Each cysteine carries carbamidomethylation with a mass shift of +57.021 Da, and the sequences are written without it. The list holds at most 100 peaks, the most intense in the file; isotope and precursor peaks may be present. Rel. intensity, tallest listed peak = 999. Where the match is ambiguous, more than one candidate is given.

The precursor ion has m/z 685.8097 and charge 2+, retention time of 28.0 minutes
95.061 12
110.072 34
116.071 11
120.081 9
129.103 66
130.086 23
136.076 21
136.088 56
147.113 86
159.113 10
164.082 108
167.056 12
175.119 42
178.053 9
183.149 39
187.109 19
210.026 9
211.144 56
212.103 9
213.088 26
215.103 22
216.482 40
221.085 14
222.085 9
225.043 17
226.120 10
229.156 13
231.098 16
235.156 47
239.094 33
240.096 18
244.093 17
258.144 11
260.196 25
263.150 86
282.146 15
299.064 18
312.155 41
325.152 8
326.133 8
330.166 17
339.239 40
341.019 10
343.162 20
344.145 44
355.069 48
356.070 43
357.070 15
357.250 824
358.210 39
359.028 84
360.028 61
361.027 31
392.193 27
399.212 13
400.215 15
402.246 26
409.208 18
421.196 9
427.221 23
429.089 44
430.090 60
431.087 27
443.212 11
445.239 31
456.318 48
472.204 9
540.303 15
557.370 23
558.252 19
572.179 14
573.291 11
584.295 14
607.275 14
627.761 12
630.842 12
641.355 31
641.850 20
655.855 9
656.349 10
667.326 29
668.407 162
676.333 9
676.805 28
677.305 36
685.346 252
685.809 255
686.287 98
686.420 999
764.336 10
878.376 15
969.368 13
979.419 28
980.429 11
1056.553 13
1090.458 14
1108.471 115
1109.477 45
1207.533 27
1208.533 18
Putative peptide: (+26.02)-HVETNSCDVQR [highly likely, 85%]; or something else [less likely, 15%]
Mods: an acetaldehyde adduct on the N-terminus; Theoretical neutral mass: 1369.6045 Da; Precursor error: +0.3 ppm; Bond coverage: 8 of 10; Source protein: Villin-1 (Vil1, Q62468); Organism: Mus musculus; Residues the ladder does not order: C7-D8, V9-Q10
Labelled peaks:
110.07 → Imm-H
136.09 → a1
164.08 → b1
175.12 → y1
235.16 → a2
263.15 → b2
312.16 → internal-VET-H2O
330.17 → internal-VET
343.16 → internal-DVQ
392.19 → b3
402.25 → y3
607.28 → b5
676.81 → precursor-H2O 2+
677.31 → y5
685.81 → precursor 2+
764.34 → y6
878.38 → y7
969.37 → b8
979.42 → y8
980.43 → y8 isotope
1090.46 → y9-H2O
1108.47 → y9
1109.48 → y9 isotope
1207.53 → y10
1208.53 → y10 isotope

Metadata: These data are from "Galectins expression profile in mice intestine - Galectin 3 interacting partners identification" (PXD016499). Species of origin: Mus musculus. Sample details: strain: C57BL/6; material: jejunum enterocytes. Protein cleavage by trypsin. Method used for fragmentation: HCD.